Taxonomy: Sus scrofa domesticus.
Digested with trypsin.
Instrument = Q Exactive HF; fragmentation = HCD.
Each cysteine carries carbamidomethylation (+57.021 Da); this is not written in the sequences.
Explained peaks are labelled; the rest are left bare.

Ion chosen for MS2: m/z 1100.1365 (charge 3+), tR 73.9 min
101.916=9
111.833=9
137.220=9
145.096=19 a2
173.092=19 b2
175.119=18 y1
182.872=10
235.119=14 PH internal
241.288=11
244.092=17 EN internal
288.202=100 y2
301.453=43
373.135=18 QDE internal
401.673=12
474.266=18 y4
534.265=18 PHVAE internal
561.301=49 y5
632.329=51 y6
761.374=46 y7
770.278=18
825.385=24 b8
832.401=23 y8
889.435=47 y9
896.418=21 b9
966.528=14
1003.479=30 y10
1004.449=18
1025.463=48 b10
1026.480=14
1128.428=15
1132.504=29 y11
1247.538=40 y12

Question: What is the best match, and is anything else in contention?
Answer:
1) TAMSTPHVAEPAENDQDEQDENGAEASADLR - 0.99

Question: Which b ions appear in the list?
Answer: b2, b8, b9 and b10.